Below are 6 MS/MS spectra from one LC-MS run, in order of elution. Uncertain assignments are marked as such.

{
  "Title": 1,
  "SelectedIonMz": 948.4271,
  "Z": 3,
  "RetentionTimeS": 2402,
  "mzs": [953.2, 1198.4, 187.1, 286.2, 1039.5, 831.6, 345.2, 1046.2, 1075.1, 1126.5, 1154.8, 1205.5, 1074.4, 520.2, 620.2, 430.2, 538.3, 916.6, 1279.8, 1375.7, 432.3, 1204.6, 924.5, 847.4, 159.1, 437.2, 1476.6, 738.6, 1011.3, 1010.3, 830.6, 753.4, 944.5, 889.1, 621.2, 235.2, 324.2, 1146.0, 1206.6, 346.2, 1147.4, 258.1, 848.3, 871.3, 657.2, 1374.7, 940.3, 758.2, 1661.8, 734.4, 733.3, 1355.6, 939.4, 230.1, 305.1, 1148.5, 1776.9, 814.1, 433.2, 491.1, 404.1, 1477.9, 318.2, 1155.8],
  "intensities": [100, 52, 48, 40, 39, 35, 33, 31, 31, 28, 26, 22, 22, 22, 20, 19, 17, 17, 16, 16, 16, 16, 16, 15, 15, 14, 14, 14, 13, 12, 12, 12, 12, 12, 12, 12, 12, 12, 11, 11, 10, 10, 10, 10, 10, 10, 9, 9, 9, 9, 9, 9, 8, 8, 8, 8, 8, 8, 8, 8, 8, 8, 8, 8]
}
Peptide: GEVYSC(cam)GWGADGQTGLGHYN(deam)ITSSPTK [40%] / another sequence or form [60%]
Fragment ions: imm(W) = 159.1 | b2 = 187.1 | y2-H2O = 230.1 | a3 = 258.1 | b3 = 286.2 | y3 = 345.2 | y4 = 432.3 | y6 or b12^2 = 620.2 | y7 = 733.3 | b7 = 753.4 | y16^2 = 831.6 | y17^2 = 889.1 | y18^2 = 924.5 | b8 = 939.4 | y19^2 = 953.2 | y20^2 = 1046.2 | y21^2 = 1074.4 | y22-NH3^2 or y22-H2O^2 = 1146.0 | y22^2 = 1154.8 | y23^2 = 1198.4 | y11 = 1205.5 | y24^2 = 1279.8 | y13 = 1375.7 | y14 = 1476.6 | y16 = 1661.8 | y17 = 1776.9

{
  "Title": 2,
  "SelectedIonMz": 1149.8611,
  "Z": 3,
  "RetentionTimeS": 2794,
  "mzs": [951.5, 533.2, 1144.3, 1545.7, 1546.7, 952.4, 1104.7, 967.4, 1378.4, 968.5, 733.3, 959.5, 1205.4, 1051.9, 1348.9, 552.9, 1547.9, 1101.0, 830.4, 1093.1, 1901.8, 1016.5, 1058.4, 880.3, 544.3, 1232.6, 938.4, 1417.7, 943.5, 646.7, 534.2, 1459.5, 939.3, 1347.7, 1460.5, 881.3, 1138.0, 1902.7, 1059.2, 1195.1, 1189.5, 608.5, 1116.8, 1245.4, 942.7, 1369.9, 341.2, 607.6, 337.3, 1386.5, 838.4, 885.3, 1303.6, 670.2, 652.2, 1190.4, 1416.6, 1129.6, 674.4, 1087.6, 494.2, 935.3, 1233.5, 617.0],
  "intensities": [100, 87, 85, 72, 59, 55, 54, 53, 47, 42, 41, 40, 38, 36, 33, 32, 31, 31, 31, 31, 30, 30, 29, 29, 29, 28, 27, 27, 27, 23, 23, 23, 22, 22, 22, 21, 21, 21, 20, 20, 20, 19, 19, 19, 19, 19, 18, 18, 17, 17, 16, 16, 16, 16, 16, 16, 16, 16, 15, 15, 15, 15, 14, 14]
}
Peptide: VSNTQYHEVMNLEPENTLDQHSFSLPTC(cam)R with an M+1 precursor [90%]
Calculated monoisotopic mass: 3445.5667 Da; Protein: Centromere/kinetochore protein zw10 homolog (ZW10, O43264); Order not shown by the fragments: S2-Q5, Y6-H7, P14-E15, T17-L18, S24-L25, P26-R29
Fragment ions: y4 = 533.2 | y4 isotope = 534.2 | y9^2 = 552.9 | y10^2 = 617.0 | b11^2 = 652.2 | y11^2 = 674.4 | y6 = 733.3 | b7 = 830.4 | y14^2 = 838.4 | y7 = 880.3 | b16^2 = 943.5 | y16^2 = 951.5 | b8 = 959.5 | y8 = 967.4 | y8 isotope = 968.5 | b9 = 1058.4 | y27^3 or y9-NH3 = 1087.6 | y9 = 1104.7 | y28^3 = 1116.8 | y19^2 = 1129.6 | b10 = 1189.5 | b10 isotope = 1190.4 | y20^2 = 1195.1 | y10 = 1232.6 | y10 isotope = 1233.5 | b11 = 1303.6 | y11 = 1347.7 | b12 = 1416.6 | y24^2 = 1459.5 | b13 = 1545.7 | b13 isotope = 1546.7 | y16 = 1901.8 | y16 isotope = 1902.7

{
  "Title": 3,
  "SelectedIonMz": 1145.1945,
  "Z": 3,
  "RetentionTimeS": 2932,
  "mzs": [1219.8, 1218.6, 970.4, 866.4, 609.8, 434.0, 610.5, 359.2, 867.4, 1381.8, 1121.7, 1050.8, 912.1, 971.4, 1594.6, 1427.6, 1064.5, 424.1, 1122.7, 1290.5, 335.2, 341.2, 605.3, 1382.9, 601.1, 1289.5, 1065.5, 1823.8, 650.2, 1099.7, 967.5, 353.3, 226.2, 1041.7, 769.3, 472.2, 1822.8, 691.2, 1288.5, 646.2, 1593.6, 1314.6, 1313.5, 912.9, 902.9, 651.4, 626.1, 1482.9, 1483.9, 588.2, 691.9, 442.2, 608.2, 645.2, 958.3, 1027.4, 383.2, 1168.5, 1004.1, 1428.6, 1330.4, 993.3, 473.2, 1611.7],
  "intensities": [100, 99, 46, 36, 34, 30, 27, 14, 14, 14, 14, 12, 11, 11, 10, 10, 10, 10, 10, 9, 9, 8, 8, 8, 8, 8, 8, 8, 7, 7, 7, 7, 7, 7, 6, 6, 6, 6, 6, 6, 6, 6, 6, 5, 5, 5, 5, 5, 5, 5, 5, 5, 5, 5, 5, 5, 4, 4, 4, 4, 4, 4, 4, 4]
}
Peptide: TSSDS(ph)ALHTSVM(ox)NPSPQDTYPGPTPPSILPSR [20%] / TS(ph)SDSALHTSVM(ox)NPSPQDTYPGPTPPSILPSR [20%] / TSSDSALHTS(ph)VM(ox)NPSPQDTYPGPTPPSILPSR [20%] / TSS(ph)DSALHTSVM(ox)NPSPQDTYPGPTPPSILPSR [20%] / another sequence or form [20%]
Too few site-determining ions to place the modification firmly.
Fragment ions (first sequence): y3-H2O = 341.2 | y3 = 359.2 | y8^2 = 434.0 | y4 = 472.2 | a6 = 601.1 | b12-H3PO4^2 = 608.2 | y12^2 = 609.8 | y7 = 769.3 | y8 = 866.4 | y8 isotope = 867.4 | y17-H2O^2 = 902.9 | y17^2 = 912.1 | y9 = 967.5 | y19^2 = 1004.1 | y10 = 1064.5 | y10 isotope = 1065.5 | y11 = 1121.7 | y11 isotope = 1122.7 | y12 = 1218.6 | b12 = 1313.5 | b12 isotope = 1314.6 | y13 or b26^2 = 1381.8 | b13 = 1427.6 | b13 isotope = 1428.6 | y14 = 1482.9 | y14 isotope = 1483.9 | b15-H2O = 1593.6 | b15-NH3 = 1594.6 | b15 = 1611.7 | y17 = 1822.8 | y17 isotope = 1823.8

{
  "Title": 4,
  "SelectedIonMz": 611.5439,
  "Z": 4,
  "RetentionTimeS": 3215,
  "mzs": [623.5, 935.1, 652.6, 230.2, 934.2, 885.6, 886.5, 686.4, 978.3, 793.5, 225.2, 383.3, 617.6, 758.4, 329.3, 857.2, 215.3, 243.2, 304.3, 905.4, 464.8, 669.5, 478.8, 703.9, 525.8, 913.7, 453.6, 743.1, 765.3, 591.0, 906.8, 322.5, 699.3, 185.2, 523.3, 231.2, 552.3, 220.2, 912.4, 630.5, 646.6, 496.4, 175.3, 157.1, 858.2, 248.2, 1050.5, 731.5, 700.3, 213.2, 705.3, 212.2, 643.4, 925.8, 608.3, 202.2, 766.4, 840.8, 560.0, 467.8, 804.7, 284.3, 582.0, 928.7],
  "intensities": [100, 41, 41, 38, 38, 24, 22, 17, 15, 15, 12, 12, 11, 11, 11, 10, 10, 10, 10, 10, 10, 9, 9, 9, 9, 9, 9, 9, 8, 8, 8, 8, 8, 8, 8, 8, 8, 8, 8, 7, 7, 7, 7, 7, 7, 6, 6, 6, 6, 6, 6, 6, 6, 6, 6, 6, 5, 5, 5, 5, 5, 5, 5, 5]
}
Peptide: unassigned

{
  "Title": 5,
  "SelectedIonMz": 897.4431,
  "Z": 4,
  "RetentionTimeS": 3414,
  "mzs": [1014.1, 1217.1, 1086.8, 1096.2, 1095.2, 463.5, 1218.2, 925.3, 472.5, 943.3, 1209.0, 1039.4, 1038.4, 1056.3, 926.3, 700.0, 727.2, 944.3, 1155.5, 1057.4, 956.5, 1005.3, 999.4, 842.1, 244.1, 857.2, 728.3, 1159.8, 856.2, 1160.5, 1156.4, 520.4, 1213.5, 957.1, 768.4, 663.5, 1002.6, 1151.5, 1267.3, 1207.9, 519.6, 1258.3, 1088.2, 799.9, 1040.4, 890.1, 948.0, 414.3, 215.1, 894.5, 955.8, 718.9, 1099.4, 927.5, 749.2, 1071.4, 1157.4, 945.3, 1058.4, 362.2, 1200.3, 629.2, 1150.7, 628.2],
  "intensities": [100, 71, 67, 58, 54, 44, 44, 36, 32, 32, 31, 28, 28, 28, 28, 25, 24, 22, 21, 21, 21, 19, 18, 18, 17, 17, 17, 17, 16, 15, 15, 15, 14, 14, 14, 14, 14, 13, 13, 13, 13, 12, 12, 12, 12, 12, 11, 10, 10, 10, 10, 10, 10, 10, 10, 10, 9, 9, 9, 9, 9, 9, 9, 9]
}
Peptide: FAH(cam)TNVESLVNEYDDNGEGIILFRPSHLTNK [20%] / (cam)-FAHTNVESLVNEYDDNGEGIILFRPSHLTNK [5%] / another sequence or form [75%]
Too few site-determining ions to place the modification firmly.
Fragment ions (first sequence): y2-NH3 = 244.1 | y3 = 362.2 | b8^2 = 472.5 | b5 = 628.2 | y11^2 = 663.5 | b12^2 = 700.0 | b6 = 727.2 | b7 = 856.2 | b8-H2O or b24-H2O^3 = 925.3 | b8 = 943.3 | b8 isotope = 944.3 | y17^2 = 955.8 | b9-H2O or b27^3 = 1038.4 | b9-NH3 = 1039.4 | b9-NH3 isotope = 1040.4 | b9 = 1056.3 | b9 isotope = 1057.4 | y19^2 = 1095.2 | y9 = 1099.4 | b10 = 1155.5 | b10 isotope = 1156.4 | y20^2 = 1159.8 | y21^2 = 1217.1

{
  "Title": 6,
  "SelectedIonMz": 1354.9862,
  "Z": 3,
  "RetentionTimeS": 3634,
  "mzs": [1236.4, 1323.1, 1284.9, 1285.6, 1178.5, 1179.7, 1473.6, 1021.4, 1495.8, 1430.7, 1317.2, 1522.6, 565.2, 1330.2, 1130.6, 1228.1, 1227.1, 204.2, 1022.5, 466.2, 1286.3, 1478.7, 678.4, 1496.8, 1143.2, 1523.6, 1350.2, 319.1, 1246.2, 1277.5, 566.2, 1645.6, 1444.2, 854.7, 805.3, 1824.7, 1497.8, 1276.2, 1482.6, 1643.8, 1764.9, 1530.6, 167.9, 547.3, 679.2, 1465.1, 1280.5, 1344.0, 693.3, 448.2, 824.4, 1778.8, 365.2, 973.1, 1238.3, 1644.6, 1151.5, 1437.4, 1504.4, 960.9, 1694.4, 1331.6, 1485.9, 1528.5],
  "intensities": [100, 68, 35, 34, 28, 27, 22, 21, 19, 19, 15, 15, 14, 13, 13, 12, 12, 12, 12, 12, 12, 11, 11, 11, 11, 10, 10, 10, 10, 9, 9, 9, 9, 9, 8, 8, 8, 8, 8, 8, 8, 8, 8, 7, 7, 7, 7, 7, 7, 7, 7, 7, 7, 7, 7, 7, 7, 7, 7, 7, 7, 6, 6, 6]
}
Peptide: INHTVILDDPFDDPPDLLIPDRS(ph)PEPTREQLDSGR [75%] / INHTVILDDPFDDPPDLLIPDRSPEPT(ph)REQLDSGR [10%] / INHTVILDDPFDDPPDLLIPDRSPEPTREQLDS(ph)GR [5%] / another sequence or form [10%]
Too few site-determining ions to place the modification firmly.
Protein: Peptidyl-prolyl cis-trans isomerase-like 4 (PPIL4, Q8WUA2)
Fragment ions (first sequence): y3 = 319.1 | b3 = 365.2 | b4-H2O = 448.2 | b4 = 466.2 | b5 = 565.2 | b6 = 678.4 | y12^2 = 693.3 | y14-H3PO4^2 = 805.3 | y14^2 = 854.7 | y16^2 = 960.9 | b9 = 1021.4 | b9 isotope = 1022.5 | b21^2 or y20-H2O^2 = 1178.5 | y21-H2O^2 = 1227.1 | y21^2 = 1236.4 | y22^2 = 1284.9 | b25-H2O^2 = 1444.2 | y25^2 = 1473.6 | b13-NH3 = 1478.7 | b13 = 1495.8 | b13 isotope = 1496.8 | b29-H3PO4^2 = 1645.6

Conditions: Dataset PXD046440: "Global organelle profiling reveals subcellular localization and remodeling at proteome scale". Organisms in this study: Homo sapiens and Human coronavirus OC43. The study maps the subcellular location of human proteins by immuno-capture of organelles and subcellular structures from HEK293 cells carrying CRISPR-introduced endogenous tags, followed by mass spectrometry. It also profiles how protein localization changes after infection with coronavirus OC43. A centrifugation-based nuclear/organelle/cytosol fractionation complements the immunoprecipitations. The digesting enzyme was trypsin. Precursors were fragmented using HCD; instrument: Orbitrap Fusion Lumos. Fragment masses are of low resolution, good to about 0.5 m/z.